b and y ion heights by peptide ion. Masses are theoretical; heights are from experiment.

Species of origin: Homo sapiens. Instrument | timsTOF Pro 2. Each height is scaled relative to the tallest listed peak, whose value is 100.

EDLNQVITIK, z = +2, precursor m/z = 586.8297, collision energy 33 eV
mz 260.197 intens 41 y2
mz 358.161 intens 54 b3
mz 361.245 intens 54 y3
mz 474.329 intens 78 y4
mz 573.397 intens 71 y5
mz 600.262 intens 33 b5
mz 699.331 intens 31 b6
mz 701.456 intens 84 y6
mz 812.415 intens 29 b7
mz 815.499 intens 100 y7
mz 928.583 intens 36 y8
mz 1043.609 intens 38 y9

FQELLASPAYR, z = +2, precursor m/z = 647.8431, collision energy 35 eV
mz 405.177 intens 87 b3
mz 506.272 intens 88 y4
mz 593.304 intens 100 y5
mz 664.341 intens 69 y6
mz 777.425 intens 75 y7
mz 890.509 intens 94 y8
mz 1019.552 intens 92 y9

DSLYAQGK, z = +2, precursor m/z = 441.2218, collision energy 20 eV
mz 203.066 intens 50 b2
mz 316.150 intens 57 b3
mz 332.193 intens 33 y3
mz 403.230 intens 56 y4
mz 479.214 intens 33 b4
mz 550.251 intens 13 b5
mz 566.293 intens 100 y5
mz 679.377 intens 56 y6

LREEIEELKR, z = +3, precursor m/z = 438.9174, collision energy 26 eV
mz 264.642 intens 4 b4²⁺
mz 270.192 intens 8 b2
mz 303.214 intens 8 y2
mz 399.235 intens 14 b3
mz 416.298 intens 17 y3
mz 523.280 intens 5 y8²⁺
mz 528.278 intens 100 b4
mz 545.341 intens 53 y4
mz 601.330 intens 5 y9²⁺
mz 641.362 intens 14 b5
mz 674.383 intens 80 y5
mz 770.404 intens 14 b6
mz 787.467 intens 8 y6
mz 899.447 intens 4 b7
mz 916.510 intens 2 y7
mz 1012.531 intens 3 b8

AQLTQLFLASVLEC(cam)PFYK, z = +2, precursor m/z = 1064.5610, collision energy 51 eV
mz 313.187 intens 68 b3
mz 414.235 intens 66 b4
mz 457.245 intens 29 y3
mz 542.293 intens 43 b5
mz 554.297 intens 58 y4
mz 655.377 intens 91 b6
mz 714.328 intens 100 y5
mz 802.446 intens 60 b7
mz 843.371 intens 40 y6
mz 915.530 intens 32 b8
mz 956.455 intens 22 y7
mz 986.567 intens 10 b9
mz 1055.523 intens 27 y8
mz 1073.599 intens 68 b10
mz 1142.555 intens 51 y9
mz 1213.592 intens 52 y10
mz 1326.676 intens 34 y11
mz 1586.829 intens 48 y13